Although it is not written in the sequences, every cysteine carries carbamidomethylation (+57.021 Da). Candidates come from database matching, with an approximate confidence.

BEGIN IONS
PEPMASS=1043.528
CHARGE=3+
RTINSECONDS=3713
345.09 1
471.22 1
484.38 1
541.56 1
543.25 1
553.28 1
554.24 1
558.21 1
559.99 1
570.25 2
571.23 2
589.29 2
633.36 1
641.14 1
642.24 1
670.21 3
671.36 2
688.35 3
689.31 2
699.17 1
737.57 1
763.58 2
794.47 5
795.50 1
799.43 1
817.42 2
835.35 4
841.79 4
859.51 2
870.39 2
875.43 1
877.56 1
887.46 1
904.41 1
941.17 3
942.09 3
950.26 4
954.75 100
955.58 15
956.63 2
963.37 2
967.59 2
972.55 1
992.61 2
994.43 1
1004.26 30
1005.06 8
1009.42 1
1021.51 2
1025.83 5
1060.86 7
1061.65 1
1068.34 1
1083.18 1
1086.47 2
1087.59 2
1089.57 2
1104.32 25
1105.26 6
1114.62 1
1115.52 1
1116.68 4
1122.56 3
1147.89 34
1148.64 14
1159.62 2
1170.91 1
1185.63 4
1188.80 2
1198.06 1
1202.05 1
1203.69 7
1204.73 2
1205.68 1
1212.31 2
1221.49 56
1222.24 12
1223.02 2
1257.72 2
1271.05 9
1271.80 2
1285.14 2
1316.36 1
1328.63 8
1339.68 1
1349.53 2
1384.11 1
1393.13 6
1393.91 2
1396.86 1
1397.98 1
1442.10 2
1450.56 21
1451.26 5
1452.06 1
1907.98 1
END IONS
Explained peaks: y8 (794.47), y15^2 (763.58), y19^2 (954.75), y20^2 (1004.26), y21^2 (1060.86), y23^2 (1147.89), y25^2 (1271.05), y26^2 (1328.63), y27^2 (1393.13), y28^2 (1450.56), b5 (589.29), b6 (688.35), b7 (835.35), b10 (1122.56), b11-18 (1203.69), y22^2 or b21^2 (1104.32), b11 or y24^2 (1221.49), b6 iso1 (689.31), y8 iso1 (795.50), b11-18 iso1 (1204.73)
Likeliest peptide: TQDEDVFSSLVPEGVEGSVACKGPVGPIVR
Certainty: very high
Formula: C135H218N36O47S
Bonds covered: 11 of 29
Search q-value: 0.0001
Protein match: Inosine-5'-monophosphate dehydrogenase (Tb05.1P6.110, Q57ZS7)
Residues: 416-445
Protein's organism: Trypanosoma brucei
Residues whose order the peaks leave open: T1-Q2, P12-V15, E16-K22, G23-R30

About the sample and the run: Sample source (organism): Trypanosoma brucei brucei TREU927. Protein digestion was performed with trypsin. Source instrument: LTQ Orbitrap Elite. Fragment m/z values are accurate only to about 0.5.